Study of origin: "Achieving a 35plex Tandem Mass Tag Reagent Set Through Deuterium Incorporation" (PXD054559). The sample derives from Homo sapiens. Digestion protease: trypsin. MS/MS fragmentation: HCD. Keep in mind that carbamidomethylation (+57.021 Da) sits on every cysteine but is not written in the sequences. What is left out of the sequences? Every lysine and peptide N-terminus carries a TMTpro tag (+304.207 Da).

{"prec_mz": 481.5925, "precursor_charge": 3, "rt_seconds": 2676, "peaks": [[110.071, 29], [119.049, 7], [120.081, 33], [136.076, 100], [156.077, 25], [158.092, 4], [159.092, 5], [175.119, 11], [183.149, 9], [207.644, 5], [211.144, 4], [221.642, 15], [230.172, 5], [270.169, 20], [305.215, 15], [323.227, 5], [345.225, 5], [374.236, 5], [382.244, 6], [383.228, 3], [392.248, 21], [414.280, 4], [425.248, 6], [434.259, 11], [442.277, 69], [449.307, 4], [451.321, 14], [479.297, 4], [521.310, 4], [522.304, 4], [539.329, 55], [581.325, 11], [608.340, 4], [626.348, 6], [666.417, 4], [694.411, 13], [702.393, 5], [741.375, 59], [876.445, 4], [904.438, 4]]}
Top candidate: SFSDYPPLGR, probability 0.99
Modified residues: only the fixed ones | Theoretical neutral mass: 1441.7526 Da | Mass error: +2.1 ppm | Share of listed intensity explained: 74% | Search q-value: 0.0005 | Order taken from the database: F2-S3, L8-G9
Peaks accounted for:
120.081  imm F
136.076  imm Y
158.092  y1-17
175.119  y1
183.149  internal PL-28
211.144  internal PL
221.642  y4^2
270.169  y5^2
305.215  intact tag
345.225  y3
392.248  b1
425.248  y4-17
442.277  y4
521.310  b2-18
522.304  y5-17
539.329  y5
608.340  b3-18
626.348  b3
702.393  y6
741.375  b4
876.445  a5
904.438  b5